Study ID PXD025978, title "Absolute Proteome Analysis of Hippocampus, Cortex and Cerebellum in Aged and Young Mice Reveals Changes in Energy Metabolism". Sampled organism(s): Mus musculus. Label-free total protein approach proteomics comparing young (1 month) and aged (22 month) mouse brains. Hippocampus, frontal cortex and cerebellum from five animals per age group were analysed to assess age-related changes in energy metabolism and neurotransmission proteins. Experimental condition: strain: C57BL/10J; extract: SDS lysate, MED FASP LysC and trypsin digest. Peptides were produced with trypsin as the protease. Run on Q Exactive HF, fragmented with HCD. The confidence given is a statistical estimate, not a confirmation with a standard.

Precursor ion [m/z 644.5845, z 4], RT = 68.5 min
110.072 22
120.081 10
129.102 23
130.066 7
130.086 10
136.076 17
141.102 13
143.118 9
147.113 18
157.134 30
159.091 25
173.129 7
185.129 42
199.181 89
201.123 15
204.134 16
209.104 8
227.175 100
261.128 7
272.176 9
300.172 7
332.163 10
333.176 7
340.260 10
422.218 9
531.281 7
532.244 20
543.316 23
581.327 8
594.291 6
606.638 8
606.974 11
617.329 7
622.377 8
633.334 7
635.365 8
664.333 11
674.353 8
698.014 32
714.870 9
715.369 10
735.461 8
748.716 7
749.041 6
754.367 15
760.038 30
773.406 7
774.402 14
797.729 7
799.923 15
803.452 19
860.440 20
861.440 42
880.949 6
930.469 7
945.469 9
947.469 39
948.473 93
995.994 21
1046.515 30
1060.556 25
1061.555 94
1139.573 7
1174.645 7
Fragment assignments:
110.072 imm(H)
129.102 y(1)-H2O
130.086 y(1)-NH3
136.076 imm(Y)
147.113 y(1)
157.134 a(2)
159.091 imm(W)
185.129 b(2)
622.377 y(5)
664.333 y(17)^3+
698.014 y(18)^3+
735.461 y(6)
760.038 y(19)^3+
797.729 y(20)^3+
880.949 y(15)^2+
945.469 y(16)^2+
995.994 y(17)^2+
1046.515 y(18)^2+
1139.573 y(19)^2+
Best candidate: IAIWTTECENRDAVTHIGRVYK (probable)
Calculated monoisotopic mass: 2574.3013 Da
Mass error: +2.9 ppm
Cleavages seen: 9 of 21
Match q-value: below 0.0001
Species: Mus musculus
Neutral mass: 2574.309 Da
Order not fixed by the main ion series: I1-A2, C8-H16, G18-Y21